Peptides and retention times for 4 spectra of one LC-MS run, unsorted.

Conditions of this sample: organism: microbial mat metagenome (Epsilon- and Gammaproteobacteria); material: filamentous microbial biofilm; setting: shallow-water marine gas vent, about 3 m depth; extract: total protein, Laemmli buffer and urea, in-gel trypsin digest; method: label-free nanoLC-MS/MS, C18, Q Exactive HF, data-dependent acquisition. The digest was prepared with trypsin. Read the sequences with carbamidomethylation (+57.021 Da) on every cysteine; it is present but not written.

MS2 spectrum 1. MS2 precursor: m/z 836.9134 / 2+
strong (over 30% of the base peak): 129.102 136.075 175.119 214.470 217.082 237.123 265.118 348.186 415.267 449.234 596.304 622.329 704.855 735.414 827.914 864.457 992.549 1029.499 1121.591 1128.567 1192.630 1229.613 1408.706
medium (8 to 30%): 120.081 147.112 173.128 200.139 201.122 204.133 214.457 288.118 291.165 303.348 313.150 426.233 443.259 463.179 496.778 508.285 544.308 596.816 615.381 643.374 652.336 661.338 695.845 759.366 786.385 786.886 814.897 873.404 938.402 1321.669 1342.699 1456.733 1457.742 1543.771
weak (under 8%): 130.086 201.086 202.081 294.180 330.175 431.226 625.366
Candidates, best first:
1. TYSQ[+0.9840]AEKELNAYVR - high
Labelled peaks:
* 175.119 = y1
* 508.285 = y4
* 622.329 = y5
* 735.414 = y6
* 864.457 = y7
* 992.549 = y8
* 496.778 = y8^2
* 1121.591 = y9
* 1192.630 = y10
* 596.816 = y10^2
* 1321.669 = y11
* 661.338 = y11^2
* 1408.706 = y12
* 704.855 = y12^2
* 786.385 = y13^2
* 265.118 = b2
* 938.402 = b8
* 652.336 = y11-H2O^2
* 695.845 = y12-H2O^2
* 463.179 = b4-H2O
* 237.123 = a2
* 201.086 = int. Q[+0.9840]A
* 217.082 = int. SQ[+0.9840]
* 288.118 = int. SQ[+0.9840]A
* 136.075 = imm Y
* 786.886 = y13^2 iso1
Elution time: 93.3 minutes

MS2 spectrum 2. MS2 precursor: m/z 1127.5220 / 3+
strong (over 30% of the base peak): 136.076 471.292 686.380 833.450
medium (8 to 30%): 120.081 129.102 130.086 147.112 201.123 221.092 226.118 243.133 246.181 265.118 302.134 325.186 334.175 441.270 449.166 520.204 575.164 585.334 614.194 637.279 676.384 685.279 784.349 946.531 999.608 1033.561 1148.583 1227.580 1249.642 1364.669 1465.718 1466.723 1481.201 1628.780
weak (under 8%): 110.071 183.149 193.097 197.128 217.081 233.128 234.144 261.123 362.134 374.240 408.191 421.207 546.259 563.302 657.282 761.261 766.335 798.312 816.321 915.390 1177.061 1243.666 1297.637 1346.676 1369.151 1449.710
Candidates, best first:
1. VSDYTAFMYM[+15.9949]GDLIEYTDTDSLFTNPQVK - fairly high
Labelled peaks:
* 147.112 = y1
* 246.181 = y2
* 374.240 = y3
* 471.292 = y4
* 585.334 = y5
* 686.380 = y6
* 833.450 = y7
* 946.531 = y8
* 1033.561 = y9
* 1148.583 = y10
* 1249.642 = y11
* 1364.669 = y12
* 1465.718 = y13
* 1628.780 = y14
* 302.134 = b3
* 637.279 = b6
* 784.349 = b7
* 915.390 = b8
* 129.102 = y1-H2O
* 130.086 = y1-NH3
* 766.335 = b7-H2O
* 201.123 = int. SL
* 217.081 = int. TD
* 226.118 = int. PQ
* 243.133 = int. IE
* 265.118 = int. YT
* 325.186 = int. PQV
* 120.081 = imm F
* 136.076 = imm Y
* 1466.723 = y13 iso1
Elution time: 151.6 minutes

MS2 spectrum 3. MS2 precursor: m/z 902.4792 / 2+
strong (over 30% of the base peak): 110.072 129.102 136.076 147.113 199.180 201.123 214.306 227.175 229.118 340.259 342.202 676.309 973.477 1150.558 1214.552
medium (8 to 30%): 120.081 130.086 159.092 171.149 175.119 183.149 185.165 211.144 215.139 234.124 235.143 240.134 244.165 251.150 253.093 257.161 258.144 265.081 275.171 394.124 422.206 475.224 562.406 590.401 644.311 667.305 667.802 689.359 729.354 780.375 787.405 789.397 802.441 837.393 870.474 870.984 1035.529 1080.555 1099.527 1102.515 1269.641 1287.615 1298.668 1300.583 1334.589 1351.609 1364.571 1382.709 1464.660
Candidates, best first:
1. IILIHN[+0.9840]GYVNMIM[+15.9949]QK - fairly high
Labelled peaks:
* 147.113 = y1
* 275.171 = y2
* 422.206 = y3
* 780.375 = y6
* 1099.527 = y9
* 1214.552 = y10
* 1351.609 = y11
* 676.309 = y11^2
* 789.397 = y13^2
* 227.175 = b2
* 340.259 = b3
* 590.401 = b5
* 129.102 = y1-H2O
* 130.086 = y1-NH3
* 257.161 = y2-H2O
* 258.144 = y2-NH3
* 1035.529 = y9-CH4SO
* 1150.558 = y10-CH4SO
* 1287.615 = y11-CH4SO
* 1334.589 = y11-NH3
* 644.311 = y11-CH4SO^2
* 667.802 = y11-NH3^2
* 199.180 = a2
* 562.406 = a5
* 870.474 = precursor-CH4SO^2
* 110.072 = imm H
* 136.076 = imm Y
Elution time: 128.1 minutes

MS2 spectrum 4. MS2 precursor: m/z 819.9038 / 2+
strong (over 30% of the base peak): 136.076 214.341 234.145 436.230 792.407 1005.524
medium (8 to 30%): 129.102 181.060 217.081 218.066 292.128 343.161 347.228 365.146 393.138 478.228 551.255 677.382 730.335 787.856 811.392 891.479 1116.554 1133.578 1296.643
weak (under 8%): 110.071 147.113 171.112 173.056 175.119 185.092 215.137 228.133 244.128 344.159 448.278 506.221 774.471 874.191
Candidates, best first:
1. LGGDYQNVNTETLSK - high
Labelled peaks:
* 147.113 = y1
* 234.145 = y2
* 347.228 = y3
* 448.278 = y4
* 792.407 = y7
* 891.479 = y8
* 1005.524 = y9
* 1133.578 = y10
* 1296.643 = y11
* 171.112 = b2
* 228.133 = b3
* 343.161 = b4
* 506.221 = b5
* 129.102 = y1-H2O
* 1116.554 = y10-NH3
* 478.228 = a5
* 811.392 = precursor-NH3^2
* 173.056 = int. GD
* 215.137 = int. TL
* 292.128 = int. YQ
* 393.138 = int. GGDY
* 136.076 = imm Y
Elution time: 66.0 minutes